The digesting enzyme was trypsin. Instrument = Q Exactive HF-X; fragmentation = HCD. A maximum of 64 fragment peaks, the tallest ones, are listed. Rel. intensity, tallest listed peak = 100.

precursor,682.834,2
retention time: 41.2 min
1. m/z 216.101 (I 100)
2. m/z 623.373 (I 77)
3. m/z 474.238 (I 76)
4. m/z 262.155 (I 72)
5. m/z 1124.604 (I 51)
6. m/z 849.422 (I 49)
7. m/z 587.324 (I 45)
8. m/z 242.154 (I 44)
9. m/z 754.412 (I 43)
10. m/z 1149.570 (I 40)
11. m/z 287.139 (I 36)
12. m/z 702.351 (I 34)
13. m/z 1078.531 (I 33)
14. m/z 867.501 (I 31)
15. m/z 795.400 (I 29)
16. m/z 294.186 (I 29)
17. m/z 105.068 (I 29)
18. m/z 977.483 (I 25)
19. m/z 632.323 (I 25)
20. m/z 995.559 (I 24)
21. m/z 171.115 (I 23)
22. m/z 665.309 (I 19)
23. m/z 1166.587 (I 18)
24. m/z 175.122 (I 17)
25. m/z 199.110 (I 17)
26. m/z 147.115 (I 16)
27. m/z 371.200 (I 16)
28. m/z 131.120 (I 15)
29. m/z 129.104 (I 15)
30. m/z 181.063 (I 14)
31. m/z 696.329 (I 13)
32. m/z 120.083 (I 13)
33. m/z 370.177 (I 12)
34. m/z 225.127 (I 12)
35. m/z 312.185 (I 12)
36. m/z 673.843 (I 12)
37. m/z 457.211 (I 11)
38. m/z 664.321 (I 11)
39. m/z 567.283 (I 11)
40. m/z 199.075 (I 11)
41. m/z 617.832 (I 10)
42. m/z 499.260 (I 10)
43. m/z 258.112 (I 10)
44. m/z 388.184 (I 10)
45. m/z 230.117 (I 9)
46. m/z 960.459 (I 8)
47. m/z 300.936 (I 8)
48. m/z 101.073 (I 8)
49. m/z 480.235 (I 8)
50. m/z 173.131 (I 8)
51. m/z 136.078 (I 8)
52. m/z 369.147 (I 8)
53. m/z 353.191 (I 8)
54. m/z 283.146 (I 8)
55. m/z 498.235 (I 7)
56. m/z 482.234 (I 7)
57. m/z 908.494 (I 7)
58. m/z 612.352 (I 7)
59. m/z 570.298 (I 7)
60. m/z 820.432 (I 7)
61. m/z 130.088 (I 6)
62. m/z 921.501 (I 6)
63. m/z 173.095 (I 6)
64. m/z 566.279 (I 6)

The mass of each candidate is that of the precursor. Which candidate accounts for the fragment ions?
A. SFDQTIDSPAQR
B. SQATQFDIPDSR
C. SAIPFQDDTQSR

Which one? B, SQATQFDIPDSR. The matched b and y ions number 1 for A, 12 for B and 2 for C.

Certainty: high, 99%
Explained peaks:
101.073 immonium Q
120.083 immonium F
173.095 internal AT
175.122 y1
199.075 b2-NH3
216.101 b2
230.117 internal TQ
262.155 y2
287.139 b3
370.177 b4-H2O
388.184 b4
457.211 y4-NH3
474.238 y4
480.235 y8-H2O++
498.235 b5-H2O
566.279 y10-H2O++
570.298 y5-NH3
587.324 y5
702.351 y6
849.422 y7
960.459 y8-NH3
977.483 y8
1078.531 y9
1149.570 y10
Probably mixed in: TPSGNIVETGDFK/2 at m/z 682.85, with y1 147.115, b2 199.110, y2 294.186, y5 567.283, y6 696.329, y7 795.400, y11 1166.587